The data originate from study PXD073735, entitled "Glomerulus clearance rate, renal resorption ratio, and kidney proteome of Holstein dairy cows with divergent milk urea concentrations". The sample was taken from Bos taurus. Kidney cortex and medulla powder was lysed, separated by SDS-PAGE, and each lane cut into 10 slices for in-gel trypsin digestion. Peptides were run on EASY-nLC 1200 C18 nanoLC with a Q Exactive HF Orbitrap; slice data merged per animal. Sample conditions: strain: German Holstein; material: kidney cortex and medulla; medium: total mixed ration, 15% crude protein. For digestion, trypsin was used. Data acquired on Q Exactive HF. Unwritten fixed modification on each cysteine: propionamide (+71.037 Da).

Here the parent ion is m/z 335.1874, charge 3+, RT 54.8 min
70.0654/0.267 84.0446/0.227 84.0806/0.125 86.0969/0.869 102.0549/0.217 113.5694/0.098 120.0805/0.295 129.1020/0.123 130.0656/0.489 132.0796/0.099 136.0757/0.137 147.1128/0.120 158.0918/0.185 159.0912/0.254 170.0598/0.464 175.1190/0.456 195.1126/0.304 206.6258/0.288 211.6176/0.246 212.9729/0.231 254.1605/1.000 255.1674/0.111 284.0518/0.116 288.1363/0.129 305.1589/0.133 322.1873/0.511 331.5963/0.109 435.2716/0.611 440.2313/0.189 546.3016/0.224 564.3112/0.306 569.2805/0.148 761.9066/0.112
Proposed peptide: RPWELFR
Certainty: very strong, 99%
Next best: -
Modifications: none | Formula: C48H70N14O10
Assigned peaks:
* 70.0654 = Imm-P
* 84.0446 = Imm-E-H2O
* 86.0969 = Imm-L/I
* 102.0549 = Imm-E
* 120.0805 = Imm-F
* 158.0918 = y1-NH3
* 159.0912 = Imm-W
* 175.1190 = y1
* 211.6176 = b3-H2O 2+
* 254.1605 = b2
* 305.1589 = y2-NH3
* 322.1873 = y2
* 435.2716 = y3
* 546.3016 = y4-H2O
* 564.3112 = y4
* 569.2805 = b4